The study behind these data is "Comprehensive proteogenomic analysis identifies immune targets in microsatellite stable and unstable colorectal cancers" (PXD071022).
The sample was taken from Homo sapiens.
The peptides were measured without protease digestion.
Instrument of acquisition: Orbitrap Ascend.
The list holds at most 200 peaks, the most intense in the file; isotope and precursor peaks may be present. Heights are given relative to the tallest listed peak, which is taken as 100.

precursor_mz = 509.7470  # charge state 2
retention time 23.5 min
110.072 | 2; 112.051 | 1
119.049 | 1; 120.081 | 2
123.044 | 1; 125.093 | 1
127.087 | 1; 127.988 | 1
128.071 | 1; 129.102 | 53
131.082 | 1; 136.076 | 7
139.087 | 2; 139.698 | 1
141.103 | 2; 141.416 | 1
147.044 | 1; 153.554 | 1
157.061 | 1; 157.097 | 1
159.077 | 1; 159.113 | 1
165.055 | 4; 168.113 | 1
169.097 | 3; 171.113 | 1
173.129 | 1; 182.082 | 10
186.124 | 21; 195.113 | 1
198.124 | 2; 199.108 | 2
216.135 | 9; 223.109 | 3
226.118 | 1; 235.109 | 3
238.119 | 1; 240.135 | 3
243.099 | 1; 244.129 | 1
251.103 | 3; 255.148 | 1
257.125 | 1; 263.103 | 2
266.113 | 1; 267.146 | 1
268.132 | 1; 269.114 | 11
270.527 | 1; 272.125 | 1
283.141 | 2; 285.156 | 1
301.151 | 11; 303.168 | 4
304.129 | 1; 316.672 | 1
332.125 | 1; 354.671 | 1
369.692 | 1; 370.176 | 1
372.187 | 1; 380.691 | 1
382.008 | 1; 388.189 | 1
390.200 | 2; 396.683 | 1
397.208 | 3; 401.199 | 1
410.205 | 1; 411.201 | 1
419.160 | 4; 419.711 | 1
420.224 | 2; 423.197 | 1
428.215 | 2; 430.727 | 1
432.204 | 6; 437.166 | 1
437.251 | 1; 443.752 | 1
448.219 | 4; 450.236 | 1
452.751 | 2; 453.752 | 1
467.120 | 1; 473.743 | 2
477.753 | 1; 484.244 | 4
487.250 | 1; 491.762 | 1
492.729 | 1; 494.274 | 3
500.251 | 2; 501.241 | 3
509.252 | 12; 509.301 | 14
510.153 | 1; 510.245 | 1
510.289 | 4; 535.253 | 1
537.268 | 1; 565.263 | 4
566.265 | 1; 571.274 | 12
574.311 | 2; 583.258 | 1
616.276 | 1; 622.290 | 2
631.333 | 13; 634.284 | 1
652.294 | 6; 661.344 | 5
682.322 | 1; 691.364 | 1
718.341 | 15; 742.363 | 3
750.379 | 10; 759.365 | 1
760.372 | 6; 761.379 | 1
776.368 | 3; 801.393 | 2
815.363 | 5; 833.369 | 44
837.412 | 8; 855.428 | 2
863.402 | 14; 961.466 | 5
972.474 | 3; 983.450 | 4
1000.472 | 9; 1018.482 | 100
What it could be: {"GKDFSSKSY": 0.99}
Modified residues: none
Elemental formula: C45H67N11O16
Theoretical neutral mass: 1017.4767 Da
Mass error: +2.7 ppm
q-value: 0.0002
Organism: Homo sapiens
Assignments: 1018.482 parent, 833.369 y7, 186.124 b2, 718.341 y6, 571.274 y5, 301.151 b3, 269.114 y2, 182.082 y1, 750.379 b7, 837.412 b8, 136.076 Imm-Y, 961.466 y8, 815.363 y7-H2O, 303.168 internal-SSK, 448.219 b4, 484.244 y4, 397.208 y3, 169.097 b2-NH3, 251.103 y2-H2O, 283.141 b3-H2O, 390.200 internal-SSKS, 420.224 a4, 622.290 b6, 120.081 Imm-F, 410.205 b8-H2O++, 437.166 internal-DFSS, 450.236 internal-FSSK, 168.113 b2-H2O, 285.156 internal-SSK-H2O, 535.253 b5, 268.132 b5++
Probable co-eluting peptide: GVSDSHRVY/2 at m/z 510.25, with 157.097 b2, 244.129 b3, 437.251 y3, 574.311 y4, 661.344 y5, 776.368 y6, 863.402 y7